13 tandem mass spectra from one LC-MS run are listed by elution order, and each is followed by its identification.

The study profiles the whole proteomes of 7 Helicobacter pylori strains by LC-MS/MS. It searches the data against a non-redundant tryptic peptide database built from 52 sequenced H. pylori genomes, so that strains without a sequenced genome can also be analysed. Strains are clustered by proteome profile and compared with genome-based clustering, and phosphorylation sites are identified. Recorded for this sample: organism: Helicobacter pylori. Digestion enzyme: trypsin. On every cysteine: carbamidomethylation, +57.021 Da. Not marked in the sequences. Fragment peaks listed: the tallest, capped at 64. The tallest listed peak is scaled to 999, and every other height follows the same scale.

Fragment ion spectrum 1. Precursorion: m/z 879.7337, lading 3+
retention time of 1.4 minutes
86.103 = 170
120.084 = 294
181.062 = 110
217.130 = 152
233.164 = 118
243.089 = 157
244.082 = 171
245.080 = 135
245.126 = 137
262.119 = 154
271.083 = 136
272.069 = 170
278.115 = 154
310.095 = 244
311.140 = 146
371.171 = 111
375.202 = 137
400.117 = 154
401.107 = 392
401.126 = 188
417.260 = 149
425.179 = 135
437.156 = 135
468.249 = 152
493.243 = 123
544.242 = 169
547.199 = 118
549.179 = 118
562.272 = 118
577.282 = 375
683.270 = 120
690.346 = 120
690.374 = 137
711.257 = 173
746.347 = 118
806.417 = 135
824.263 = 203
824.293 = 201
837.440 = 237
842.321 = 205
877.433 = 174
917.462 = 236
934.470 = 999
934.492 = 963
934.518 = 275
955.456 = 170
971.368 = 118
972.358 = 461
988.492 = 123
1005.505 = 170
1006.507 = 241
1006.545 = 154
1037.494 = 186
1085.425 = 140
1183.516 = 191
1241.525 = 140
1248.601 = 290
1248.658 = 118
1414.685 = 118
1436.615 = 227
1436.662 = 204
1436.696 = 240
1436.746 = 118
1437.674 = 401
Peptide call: QCEFYNFLVGMNEAPFICNRK, 0.90
Monoisotopic mass: 2636.1974 Da
Error: -6.9 ppm
Protein match: Type IV secretion system protein CagE (cagE, Q48252)
Explained peaks: 120.08 [imm(F)], 262.12 [int(NF)], 271.08 [b2-18], 272.07 [b2-17], 278.12 [int(YN)], 311.14 [int(FY)], 375.20 [int(NFL)], 401.11 [b3-17], 417.26 [y3], 425.18 [int(FYN)], 547.20 [b4-18], 577.28 [y4], 690.37 [y5], 711.26 [b5-17], 824.29 [b6-18], 837.44 [y6], 842.32 [b6], 917.46 [y7-17], 934.49 [y7], 955.46 [y16^2], 971.37 [b7-18], 972.36 [b7-17], 988.49 [y8-17], 1085.43 [b8-17], 1183.52 [b9-18], 1241.53 [b10-17], 1248.60 [y10], 1436.66 [y12]

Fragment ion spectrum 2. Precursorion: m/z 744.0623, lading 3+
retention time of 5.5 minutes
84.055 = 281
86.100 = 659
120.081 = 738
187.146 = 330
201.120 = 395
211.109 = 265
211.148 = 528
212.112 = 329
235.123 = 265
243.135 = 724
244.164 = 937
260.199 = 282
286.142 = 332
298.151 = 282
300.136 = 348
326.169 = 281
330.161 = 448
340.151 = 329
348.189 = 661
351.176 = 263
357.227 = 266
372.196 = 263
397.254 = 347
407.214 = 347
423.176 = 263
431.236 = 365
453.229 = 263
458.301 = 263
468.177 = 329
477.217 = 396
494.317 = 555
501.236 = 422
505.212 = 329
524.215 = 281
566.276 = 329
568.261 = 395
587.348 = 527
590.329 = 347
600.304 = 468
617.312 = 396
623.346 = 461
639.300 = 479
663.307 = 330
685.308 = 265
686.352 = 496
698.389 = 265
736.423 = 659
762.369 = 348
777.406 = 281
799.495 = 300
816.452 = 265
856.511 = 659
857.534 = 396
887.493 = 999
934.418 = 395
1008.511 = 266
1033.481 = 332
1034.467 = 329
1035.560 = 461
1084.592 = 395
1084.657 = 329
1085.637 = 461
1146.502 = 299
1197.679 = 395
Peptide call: LSFTDAQGNVIDLGVIETIPK, 0.90
Monoisotopic mass: 2229.1893 Da
Error: -10.8 ppm
Explained peaks: 120.08 [imm(F)], 201.12 [b2], 244.16 [y2], 348.19 [b3], 431.24 [b4-18], 458.30 [y4], 587.35 [y5], 799.50 [y7], 856.51 [y8], 934.42 [b9], 1033.48 [b10], 1197.68 [y11]

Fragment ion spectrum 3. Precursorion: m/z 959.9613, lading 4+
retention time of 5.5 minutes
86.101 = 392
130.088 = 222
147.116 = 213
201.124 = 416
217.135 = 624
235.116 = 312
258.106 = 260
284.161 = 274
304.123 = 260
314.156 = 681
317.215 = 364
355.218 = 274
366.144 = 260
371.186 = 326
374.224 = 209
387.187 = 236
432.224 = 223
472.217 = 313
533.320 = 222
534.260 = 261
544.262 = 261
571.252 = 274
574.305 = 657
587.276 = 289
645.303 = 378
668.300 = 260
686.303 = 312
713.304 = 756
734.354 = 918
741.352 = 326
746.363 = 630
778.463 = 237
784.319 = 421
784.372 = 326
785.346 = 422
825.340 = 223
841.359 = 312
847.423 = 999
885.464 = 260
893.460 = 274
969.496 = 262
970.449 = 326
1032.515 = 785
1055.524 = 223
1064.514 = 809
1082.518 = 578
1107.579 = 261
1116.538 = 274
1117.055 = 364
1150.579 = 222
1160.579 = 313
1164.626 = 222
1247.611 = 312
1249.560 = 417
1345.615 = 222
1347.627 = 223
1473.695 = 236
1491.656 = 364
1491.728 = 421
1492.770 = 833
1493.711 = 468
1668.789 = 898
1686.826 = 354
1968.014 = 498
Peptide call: HFNEQVSKLPSVSFSVISMDLPFSQGQICGAEGIK, 0.90
Monoisotopic mass: 3835.8913 Da
Error: -19.6 ppm
Protein match: Thiol peroxidase (tpx, A0A2A6XBW1)
Explained peaks: 130.09 [y1-17], 147.12 [y1], 284.16 [int(PSV)], 317.22 [y3], 371.19 [a3], 645.30 [int(PFSQGQ)], 734.35 [y7], 746.36 [y14^2], 825.34 [b7-17], 847.42 [y8], 885.46 [b16-17^2], 1032.52 [y10], 1117.06 [b20^2], 1160.58 [y11], 1247.61 [y12], 1473.70 [y14-18], 1491.73 [y14]

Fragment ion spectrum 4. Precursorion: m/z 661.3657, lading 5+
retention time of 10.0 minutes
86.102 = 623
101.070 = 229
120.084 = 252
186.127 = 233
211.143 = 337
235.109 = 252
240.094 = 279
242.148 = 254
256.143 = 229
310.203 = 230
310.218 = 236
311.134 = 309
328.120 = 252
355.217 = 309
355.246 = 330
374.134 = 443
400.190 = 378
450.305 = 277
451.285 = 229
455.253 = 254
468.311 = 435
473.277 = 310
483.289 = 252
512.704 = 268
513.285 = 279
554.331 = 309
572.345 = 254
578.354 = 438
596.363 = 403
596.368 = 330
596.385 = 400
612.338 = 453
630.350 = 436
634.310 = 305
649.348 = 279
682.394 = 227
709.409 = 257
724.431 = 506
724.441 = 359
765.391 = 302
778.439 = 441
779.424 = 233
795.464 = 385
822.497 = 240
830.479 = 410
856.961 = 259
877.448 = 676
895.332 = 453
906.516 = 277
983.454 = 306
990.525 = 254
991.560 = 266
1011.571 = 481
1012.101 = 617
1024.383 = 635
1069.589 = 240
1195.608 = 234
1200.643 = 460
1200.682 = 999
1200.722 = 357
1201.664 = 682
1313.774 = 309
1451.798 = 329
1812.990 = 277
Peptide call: QILIQQALGSNDPIVYVHLPIILDETSGKK, 0.90
Monoisotopic mass: 3301.8286 Da
Error: -11.0 ppm
Protein match: Glutamate--tRNA ligase (gltX, A0AAX0RI38)
Explained peaks: 101.07 [a1], 242.15 [b2], 450.31 [b4-18], 451.29 [b4-17], 468.31 [b4], 483.29 [int(LIQQ)], 572.35 [int(PIVYV)], 578.35 [b5-18], 596.39 [b5], 649.35 [y6], 724.43 [b6], 778.44 [b7-17], 795.46 [b7], 877.45 [y8], 906.52 [y16^2], 990.53 [y9], 1011.57 [y18^2], 1200.68 [y11], 1313.77 [y12]

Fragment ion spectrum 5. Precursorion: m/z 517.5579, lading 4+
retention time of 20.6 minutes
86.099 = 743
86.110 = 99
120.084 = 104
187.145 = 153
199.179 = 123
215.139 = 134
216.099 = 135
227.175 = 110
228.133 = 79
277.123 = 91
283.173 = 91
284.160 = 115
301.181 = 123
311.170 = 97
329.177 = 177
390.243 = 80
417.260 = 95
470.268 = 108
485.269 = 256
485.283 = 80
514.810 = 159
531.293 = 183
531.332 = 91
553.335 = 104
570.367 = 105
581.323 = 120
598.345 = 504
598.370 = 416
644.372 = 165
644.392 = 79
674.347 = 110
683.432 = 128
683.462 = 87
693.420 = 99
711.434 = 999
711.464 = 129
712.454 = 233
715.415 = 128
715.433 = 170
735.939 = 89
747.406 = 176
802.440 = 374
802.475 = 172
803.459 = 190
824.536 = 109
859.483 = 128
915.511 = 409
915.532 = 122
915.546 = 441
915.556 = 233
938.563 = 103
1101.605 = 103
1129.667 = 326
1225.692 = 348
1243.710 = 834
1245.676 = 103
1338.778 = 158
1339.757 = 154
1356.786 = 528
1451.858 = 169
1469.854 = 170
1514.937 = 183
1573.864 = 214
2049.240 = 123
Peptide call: KLNEIILNTILSALNNRK, 0.99
Monoisotopic mass: 2066.2212 Da
Error: -9.0 ppm
Explained peaks: 86.10 [imm(L/I)], 199.18 [int(II-28)], 215.14 [int(TI)], 227.18 [int(II)], 228.13 [int(LN)], 311.17 [int(LNT-18)], 329.18 [int(LNT)], 417.26 [y3], 485.27 [b4], 514.81 [y9^2], 531.29 [y4], 581.32 [b5-17], 598.35 [b5], 644.39 [y5], 693.42 [b6-18], 711.43 [b6], 715.42 [y6], 802.44 [y7], 824.54 [b7], 915.53 [y8], 938.56 [b8], 1129.67 [y10], 1225.69 [y11-18], 1243.71 [y11], 1338.78 [y12-18], 1339.76 [y12-17], 1356.79 [y12], 1451.86 [y13-18], 1469.85 [y13]

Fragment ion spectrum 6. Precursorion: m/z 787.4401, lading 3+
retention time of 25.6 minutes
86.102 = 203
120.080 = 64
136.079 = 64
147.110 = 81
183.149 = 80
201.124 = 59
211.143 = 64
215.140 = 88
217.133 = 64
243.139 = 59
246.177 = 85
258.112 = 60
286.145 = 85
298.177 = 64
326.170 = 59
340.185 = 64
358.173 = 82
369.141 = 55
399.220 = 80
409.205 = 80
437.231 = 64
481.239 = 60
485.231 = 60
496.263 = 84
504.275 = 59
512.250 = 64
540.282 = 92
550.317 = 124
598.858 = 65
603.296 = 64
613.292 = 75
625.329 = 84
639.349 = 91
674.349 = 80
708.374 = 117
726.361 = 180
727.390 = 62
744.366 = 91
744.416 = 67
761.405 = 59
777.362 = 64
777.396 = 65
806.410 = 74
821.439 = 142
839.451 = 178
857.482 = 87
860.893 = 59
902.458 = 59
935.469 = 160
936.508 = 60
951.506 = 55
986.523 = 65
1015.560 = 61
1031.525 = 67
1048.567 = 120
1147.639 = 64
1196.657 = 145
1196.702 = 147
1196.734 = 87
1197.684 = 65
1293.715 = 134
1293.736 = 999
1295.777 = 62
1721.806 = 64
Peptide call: ADIETLTIPIPPLEIQQEIVK, 0.90
Monoisotopic mass: 2359.3250 Da
Error: -11.2 ppm
Explained peaks: 147.11 [y1], 246.18 [y2], 340.19 [int(PLE)], 550.32 [y9^2], 598.86 [y10^2], 625.33 [b6-18], 726.36 [b7-18], 727.39 [y6-17], 744.37 [b7], 744.42 [y6], 839.45 [b8-18], 936.51 [b9-18], 1196.70 [y10], 1293.74 [y11]

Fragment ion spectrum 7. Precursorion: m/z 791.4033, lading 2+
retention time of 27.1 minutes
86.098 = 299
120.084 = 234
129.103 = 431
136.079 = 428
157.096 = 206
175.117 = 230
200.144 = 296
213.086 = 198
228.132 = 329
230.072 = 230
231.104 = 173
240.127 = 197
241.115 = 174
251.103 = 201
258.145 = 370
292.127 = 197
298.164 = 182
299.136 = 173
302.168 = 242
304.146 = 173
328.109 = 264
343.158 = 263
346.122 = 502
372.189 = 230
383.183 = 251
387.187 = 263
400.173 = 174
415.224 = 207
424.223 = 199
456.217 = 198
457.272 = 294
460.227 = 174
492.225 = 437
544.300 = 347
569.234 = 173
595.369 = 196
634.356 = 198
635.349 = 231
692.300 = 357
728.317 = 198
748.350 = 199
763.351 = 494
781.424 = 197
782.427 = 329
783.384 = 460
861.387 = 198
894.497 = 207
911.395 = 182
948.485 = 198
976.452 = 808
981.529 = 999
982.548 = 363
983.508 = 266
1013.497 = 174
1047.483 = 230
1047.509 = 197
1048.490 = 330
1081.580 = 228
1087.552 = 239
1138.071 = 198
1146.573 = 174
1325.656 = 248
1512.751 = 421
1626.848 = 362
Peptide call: GVTEDVSLFIM(ox)NLK, 0.99
Monoisotopic mass: 1580.8120 Da
Error: -12.6 ppm
Protein match: DNA-directed RNA polymerase subunit alpha (rpoA, P56001)
Explained peaks: 86.10 [imm(L/I)], 129.10 [a2], 157.10 [b2], 258.15 [b3], 346.12 [int(TED)], 387.19 [b4], 457.27 [y4-64], 634.36 [y5], 781.42 [y6], 783.38 [b8-18], 894.50 [y7], 948.49 [b9], 981.53 [y8]

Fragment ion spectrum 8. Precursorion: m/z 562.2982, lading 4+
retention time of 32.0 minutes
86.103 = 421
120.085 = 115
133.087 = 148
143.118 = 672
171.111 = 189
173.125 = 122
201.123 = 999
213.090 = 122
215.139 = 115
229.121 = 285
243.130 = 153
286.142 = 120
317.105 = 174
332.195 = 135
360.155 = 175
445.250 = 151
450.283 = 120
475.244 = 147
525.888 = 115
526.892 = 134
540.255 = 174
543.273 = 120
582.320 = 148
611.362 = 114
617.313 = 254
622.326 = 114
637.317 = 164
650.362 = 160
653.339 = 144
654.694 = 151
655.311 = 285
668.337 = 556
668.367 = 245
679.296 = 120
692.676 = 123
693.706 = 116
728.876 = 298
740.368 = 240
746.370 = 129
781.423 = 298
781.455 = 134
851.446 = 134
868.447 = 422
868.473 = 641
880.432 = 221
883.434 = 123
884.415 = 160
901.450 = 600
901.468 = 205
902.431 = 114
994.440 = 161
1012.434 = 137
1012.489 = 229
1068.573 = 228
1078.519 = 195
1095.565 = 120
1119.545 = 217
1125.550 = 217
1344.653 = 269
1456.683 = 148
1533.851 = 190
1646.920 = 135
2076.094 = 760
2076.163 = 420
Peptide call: GIDSNLIHSLQSISLSMFRK, 0.90
Monoisotopic mass: 2245.1889 Da
Error: -11.2 ppm
Explained peaks: 143.12 [a2], 171.11 [b2], 286.14 [b3], 450.28 [y3], 668.37 [y5], 781.42 [b15-17^2], 851.45 [y7-17], 868.47 [y7], 1068.57 [y9], 1646.92 [y14], 2076.09 [y18]

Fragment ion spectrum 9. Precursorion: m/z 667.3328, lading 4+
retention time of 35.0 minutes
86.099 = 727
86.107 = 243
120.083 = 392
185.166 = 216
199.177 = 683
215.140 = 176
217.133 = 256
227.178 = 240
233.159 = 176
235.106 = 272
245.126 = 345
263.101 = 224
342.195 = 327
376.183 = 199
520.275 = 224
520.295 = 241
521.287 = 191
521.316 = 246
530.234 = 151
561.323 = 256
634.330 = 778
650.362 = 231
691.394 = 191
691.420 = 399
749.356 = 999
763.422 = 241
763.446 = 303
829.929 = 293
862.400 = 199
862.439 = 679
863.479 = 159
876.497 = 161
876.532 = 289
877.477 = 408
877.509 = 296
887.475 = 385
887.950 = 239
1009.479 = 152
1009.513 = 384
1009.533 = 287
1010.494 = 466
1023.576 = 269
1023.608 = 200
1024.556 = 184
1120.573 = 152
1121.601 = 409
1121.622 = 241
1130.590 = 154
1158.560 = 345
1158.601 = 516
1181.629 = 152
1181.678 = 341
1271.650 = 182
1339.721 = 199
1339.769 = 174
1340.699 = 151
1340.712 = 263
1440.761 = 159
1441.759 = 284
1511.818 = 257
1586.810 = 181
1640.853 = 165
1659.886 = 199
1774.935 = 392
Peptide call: IESLGHGLFGFISNNAFLDNPTFR, 0.90
Monoisotopic mass: 2665.3289 Da
Error: -10.0 ppm
Explained peaks: 86.10 [imm(L/I)], 120.08 [imm(F)], 215.14 [a2], 520.30 [y4], 634.33 [y5], 749.36 [y6], 862.44 [y7], 1009.51 [y8], 1158.60 [b11], 1340.70 [b13-18], 1586.81 [b15]

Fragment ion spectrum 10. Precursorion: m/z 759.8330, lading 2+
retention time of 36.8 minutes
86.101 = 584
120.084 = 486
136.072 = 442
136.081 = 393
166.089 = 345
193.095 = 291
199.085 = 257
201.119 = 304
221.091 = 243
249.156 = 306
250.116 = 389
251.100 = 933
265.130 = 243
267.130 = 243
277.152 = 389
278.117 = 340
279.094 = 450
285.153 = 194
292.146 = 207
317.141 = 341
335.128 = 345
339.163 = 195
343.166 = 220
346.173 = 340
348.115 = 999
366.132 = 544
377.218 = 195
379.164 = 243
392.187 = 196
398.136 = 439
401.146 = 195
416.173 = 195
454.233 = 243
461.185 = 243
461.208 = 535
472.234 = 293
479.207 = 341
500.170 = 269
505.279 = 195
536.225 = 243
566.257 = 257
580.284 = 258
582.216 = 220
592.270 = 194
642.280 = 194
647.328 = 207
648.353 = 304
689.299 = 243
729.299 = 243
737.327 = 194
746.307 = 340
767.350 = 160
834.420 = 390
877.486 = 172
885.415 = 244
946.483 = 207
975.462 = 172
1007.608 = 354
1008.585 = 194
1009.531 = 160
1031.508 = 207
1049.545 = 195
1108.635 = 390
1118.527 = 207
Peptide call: DYSLYLGYNYTF, 0.99
Monoisotopic mass: 1517.6715 Da
Error: -13.2 ppm
Explained peaks: 166.09 [y1], 251.10 [a2], 267.13 [y2], 279.09 [b2], 348.12 [b3-18], 366.13 [b3], 379.16 [int(NYT)], 461.21 [b4-18], 479.21 [b4], 642.28 [b5], 689.30 [y5-18], 746.31 [y6-18], 975.46 [b8]

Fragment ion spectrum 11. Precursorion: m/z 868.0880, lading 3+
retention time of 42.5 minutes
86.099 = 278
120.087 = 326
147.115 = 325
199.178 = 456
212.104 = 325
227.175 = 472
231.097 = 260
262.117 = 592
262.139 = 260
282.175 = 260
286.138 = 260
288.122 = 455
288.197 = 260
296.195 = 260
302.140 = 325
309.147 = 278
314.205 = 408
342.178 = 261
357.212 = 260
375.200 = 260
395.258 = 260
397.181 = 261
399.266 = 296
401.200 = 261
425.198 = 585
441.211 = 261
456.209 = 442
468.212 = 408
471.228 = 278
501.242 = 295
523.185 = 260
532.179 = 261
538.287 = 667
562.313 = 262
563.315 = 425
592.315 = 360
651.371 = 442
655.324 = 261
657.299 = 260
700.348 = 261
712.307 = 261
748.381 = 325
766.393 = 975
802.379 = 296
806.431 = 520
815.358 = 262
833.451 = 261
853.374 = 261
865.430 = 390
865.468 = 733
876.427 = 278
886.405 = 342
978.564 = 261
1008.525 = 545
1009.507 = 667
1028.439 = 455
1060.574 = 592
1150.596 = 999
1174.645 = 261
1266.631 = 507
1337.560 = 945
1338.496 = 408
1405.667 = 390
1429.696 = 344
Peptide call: ILSVVSGQEFNYDGDIVDLLYDK, 0.99
Monoisotopic mass: 2601.2850 Da
Error: -16.5 ppm
Protein match: Plasminogen-binding protein PgbB (pgbB, O25534)
Explained peaks: 86.10 [imm(L/I)], 147.12 [y1], 199.18 [a2], 227.18 [b2], 262.14 [y2], 286.14 [int(GDI)], 296.20 [b3-18], 314.21 [b3], 395.26 [b4-18], 425.20 [y3], 538.29 [y4], 651.37 [y5], 748.38 [y6-18], 766.39 [y6], 865.47 [y7], 978.56 [y8], 1060.57 [b10], 1150.60 [y10]

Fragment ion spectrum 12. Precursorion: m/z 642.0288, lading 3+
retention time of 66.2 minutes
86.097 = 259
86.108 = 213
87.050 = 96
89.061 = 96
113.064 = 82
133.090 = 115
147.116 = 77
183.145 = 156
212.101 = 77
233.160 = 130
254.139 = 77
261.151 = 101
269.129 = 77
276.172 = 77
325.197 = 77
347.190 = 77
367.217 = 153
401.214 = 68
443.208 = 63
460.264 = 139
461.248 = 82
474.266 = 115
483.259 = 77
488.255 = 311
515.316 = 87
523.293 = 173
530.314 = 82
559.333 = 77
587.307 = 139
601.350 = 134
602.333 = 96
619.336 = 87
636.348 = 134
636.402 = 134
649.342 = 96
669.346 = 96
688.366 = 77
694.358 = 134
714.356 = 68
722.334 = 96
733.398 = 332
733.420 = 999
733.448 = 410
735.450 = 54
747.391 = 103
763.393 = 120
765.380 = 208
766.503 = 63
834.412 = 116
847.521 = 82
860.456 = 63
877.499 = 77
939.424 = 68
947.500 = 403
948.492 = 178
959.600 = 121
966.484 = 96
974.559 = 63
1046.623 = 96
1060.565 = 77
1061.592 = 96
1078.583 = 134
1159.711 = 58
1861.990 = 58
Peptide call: LFGTQFALSLIPLGGYVK, 0.90
Monoisotopic mass: 1923.0870 Da
Error: -11.6 ppm
Explained peaks: 86.10 [imm(L/I)], 367.22 [y7^2], 401.21 [b4-18], 488.26 [int(PLGGY)], 523.29 [y5], 619.34 [y6-17], 636.35 [parent-17^3], 694.36 [b6], 733.42 [y7], 747.39 [b7-18], 765.38 [b7], 860.46 [b8-18], 947.50 [b9-18], 948.49 [b9-17], 959.60 [y9], 1046.62 [y10], 1060.57 [b10-18], 1078.58 [b10], 1159.71 [y11]

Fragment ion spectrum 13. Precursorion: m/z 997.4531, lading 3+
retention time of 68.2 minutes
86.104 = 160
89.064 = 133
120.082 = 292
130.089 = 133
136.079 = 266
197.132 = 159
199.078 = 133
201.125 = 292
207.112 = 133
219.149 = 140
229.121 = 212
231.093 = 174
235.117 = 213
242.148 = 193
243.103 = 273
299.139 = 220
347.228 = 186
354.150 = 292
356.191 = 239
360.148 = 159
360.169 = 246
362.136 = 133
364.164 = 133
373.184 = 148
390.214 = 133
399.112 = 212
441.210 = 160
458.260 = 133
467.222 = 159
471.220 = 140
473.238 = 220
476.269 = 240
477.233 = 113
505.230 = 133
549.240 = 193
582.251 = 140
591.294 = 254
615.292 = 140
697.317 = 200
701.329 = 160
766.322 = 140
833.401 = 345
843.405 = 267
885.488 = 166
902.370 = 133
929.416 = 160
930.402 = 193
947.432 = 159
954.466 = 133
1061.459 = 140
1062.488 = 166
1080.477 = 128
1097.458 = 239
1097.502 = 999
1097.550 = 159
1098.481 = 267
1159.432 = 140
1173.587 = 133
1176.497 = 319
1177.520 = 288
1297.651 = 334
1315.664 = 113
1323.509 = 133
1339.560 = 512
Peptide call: DLMLQNQIFSFVSQYDNNNQDESLK, 0.90
Monoisotopic mass: 2989.3764 Da
Error: -13.0 ppm
Explained peaks: 120.08 [imm(F)], 130.09 [y1-17], 201.13 [a2], 229.12 [b2], 347.23 [y3], 356.19 [int(LQN)], 458.26 [y4-18], 473.24 [b4], 476.27 [y4], 591.29 [y5], 697.32 [b6-18], 701.33 [y6-18], 833.40 [y7], 843.41 [b7], 929.42 [y8-18], 930.40 [y8-17], 947.43 [y8], 1061.46 [y9], 1176.50 [y10], 1339.56 [y11]